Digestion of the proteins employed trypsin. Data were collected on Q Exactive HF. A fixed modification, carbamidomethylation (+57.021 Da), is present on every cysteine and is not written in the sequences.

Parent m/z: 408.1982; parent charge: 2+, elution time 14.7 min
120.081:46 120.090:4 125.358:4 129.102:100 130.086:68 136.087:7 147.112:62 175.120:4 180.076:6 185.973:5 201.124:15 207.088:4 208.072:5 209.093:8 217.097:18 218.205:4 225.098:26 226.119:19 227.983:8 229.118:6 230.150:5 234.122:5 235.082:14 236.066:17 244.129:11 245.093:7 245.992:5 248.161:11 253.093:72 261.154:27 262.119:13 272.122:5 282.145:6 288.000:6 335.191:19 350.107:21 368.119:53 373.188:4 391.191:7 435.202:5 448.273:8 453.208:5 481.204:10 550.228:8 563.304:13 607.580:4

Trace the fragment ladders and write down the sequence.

Precursor at m/z 408.1982 and 2+, hence neutral mass 814.382 Da.

The y ladder begins at 19.018 (water plus a proton) and is read from the C-terminus:
y1 147.112: +128.094 = K
y2 248.161: +101.049 = T
y3 335.191: +87.030 = S
y4 448.273: +113.082 = L/I
y5 563.304: +115.031 = D
Gap between the last y ion and the whole peptide (MH+): 252.09 = a mass that would fit D + H

Reading the b ions from the N-terminus, with a proton (1.007) as the start:
b2 253.093: +252.086 = a mass that would fit D + H
b3 368.119: +115.026 = D
b4 481.204: +113.085 = L/I
Interval from the last b ion to the full peptide (MH+ less H2O): 316.17 = residues left unassigned

Partial sequence: (252.086 Da)DLSTK. Each L may be isoleucine.

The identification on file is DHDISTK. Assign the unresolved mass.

The gap of 252.086 is DH, calculated 252.086.
Calculated mass 814.382 Da; observed 814.382 Da.

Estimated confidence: 99%
Peak labels: 129.102 (y1-H2O+); 253.093 (b2+); 130.086 (y1-NH3+); 147.112 (y1+); 368.119 (b3+); 225.098 (a2+); 350.107 (b3-H2O+); 335.191 (y3+); 201.124 (internal-IS); 235.082 (b2-H2O+); 563.304 (y5+); 248.161 (y2+); 481.204 (b4+); 550.228 (b5-H2O+); 448.273 (y4+); 229.118 (internal-DI); 453.208 (a4+); 230.150 (y2-H2O+)